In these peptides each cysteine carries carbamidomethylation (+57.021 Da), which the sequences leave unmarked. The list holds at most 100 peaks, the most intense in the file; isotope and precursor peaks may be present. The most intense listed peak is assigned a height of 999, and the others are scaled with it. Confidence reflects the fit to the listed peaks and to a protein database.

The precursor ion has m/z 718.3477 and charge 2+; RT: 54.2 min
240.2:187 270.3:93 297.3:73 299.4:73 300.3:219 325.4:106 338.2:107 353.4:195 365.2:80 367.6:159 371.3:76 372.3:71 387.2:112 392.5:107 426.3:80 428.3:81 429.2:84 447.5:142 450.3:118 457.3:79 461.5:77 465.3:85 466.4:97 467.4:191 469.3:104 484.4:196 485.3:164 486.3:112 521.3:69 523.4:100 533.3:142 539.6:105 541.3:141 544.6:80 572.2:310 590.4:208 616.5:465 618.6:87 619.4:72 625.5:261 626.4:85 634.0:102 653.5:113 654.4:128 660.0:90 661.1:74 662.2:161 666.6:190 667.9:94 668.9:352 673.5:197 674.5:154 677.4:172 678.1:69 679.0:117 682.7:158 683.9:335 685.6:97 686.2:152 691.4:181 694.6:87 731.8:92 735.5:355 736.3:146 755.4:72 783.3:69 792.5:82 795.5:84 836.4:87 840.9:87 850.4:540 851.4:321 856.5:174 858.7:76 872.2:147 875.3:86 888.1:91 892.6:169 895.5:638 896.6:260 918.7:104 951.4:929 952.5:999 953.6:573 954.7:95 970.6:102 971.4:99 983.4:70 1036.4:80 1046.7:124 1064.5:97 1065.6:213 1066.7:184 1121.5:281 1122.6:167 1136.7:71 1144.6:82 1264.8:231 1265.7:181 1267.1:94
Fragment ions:
b3-H2O 297.3
y2 338.2
a5 457.3
b5 or y3 485.3
y4 572.2
y10++ 625.5
y11++ 668.9
y5 735.5
y5 M+1 736.3
y6 850.4
y6 M+1 851.4
y7 951.4
y8 1064.5
y9 1121.5
y9 M+1 1122.6
Potential peptides:
  VSQGLTDYSFYR [99%]
PTMs: none | Calculated monoisotopic mass: 1434.6779 Da | Error: +2.0 ppm | Share of listed intensity explained: 25% | Precursor neutral mass: 1434.681 Da | Residues whose order the peaks leave open: S9-F10, Y11-R12

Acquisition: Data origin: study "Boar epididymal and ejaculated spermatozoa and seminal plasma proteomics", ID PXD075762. Species: Sus scrofa domesticus. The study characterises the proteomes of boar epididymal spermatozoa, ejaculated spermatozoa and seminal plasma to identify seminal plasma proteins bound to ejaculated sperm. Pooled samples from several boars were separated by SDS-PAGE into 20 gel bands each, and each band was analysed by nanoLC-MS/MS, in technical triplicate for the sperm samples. Recorded for this sample: strain: Pietrain; material: ejaculated spermatozoa; health: mature fertile; fraction: gel band 3; extract: SDS extraction, SDS-PAGE in-gel tryptic digest. The digestion used trypsin. Instrument = LTQ Orbitrap Velos; fragmentation = CID. The fragment scans are low resolution (about ±0.5 m/z).